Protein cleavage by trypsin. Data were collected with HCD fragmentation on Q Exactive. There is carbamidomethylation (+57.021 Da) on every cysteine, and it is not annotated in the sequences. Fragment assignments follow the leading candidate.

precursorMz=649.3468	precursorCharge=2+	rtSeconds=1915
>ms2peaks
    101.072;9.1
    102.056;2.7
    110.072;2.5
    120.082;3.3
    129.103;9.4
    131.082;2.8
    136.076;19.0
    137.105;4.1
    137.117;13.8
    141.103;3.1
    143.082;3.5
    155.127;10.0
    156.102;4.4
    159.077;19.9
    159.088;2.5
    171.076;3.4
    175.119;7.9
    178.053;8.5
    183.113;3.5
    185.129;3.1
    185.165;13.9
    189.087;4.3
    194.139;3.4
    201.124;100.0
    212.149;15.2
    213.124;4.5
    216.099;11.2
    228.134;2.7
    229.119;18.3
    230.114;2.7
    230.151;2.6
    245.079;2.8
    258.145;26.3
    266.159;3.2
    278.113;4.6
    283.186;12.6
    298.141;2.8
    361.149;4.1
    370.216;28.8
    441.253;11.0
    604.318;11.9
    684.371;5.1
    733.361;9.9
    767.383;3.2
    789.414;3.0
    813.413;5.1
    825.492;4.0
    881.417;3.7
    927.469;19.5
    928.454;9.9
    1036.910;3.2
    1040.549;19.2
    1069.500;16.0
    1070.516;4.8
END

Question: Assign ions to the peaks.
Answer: {"y1": 155.127, "y2": 212.149, "y3": 283.186, "y4": 370.216, "y7": 684.371, "y8": 813.413, "y9": 927.469, "y10": 1040.549, "b2": 159.077, "b3": 258.145, "y1-H2O": 137.117, "y2-H2O": 194.139, "y3-NH3": 266.159, "a2": 131.082, "a3": 230.151, "int(SAG)": 216.099, "imm(E)": 102.056}

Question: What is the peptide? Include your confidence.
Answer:
#1 TGVLNENTVSAGK(+8): firm

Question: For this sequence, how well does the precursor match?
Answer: Against the calculated m/z of 649.3455, the error is +2.0 ppm.

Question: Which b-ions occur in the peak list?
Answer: b2 and b3.

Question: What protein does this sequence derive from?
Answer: EH domain-binding protein 1 (EHBP1, Q8NDI1, Homo sapiens), residues 411 to 423.